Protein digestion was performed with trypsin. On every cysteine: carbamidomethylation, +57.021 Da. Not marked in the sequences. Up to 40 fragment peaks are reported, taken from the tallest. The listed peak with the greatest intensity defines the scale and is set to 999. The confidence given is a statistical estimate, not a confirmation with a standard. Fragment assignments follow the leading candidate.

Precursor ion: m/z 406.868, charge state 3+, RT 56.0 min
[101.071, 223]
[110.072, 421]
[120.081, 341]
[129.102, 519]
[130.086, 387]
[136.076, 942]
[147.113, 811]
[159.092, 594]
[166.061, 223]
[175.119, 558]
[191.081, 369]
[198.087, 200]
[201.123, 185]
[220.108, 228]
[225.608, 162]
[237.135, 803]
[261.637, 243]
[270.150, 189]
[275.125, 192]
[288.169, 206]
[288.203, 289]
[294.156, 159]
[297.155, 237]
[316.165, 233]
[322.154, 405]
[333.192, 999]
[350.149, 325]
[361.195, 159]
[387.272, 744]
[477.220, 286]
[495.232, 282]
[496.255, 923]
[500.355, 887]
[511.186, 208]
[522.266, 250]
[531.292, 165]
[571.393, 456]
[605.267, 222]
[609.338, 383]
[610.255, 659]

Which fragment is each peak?
147.11 -> y1 +K, 333.19 -> y2 +W, 496.26 -> y3 +Y, 609.34 -> y4 +L, 237.14 -> b2 +VH, 294.16 -> b3 +G, 495.23 -> b5 +NS, 610.26 -> b6 +D, 129.10 -> y1-H2O, 130.09 -> y1-NH3, 316.17 -> y2-NH3, 477.22 -> b5-H2O, 322.15 -> internal YW-CO, 350.15 -> internal YW, 110.07 -> immonium H, 136.08 -> immonium Y, 159.09 -> immonium W

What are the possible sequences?
VHGNSDLYWK
Reliability: very high, 99%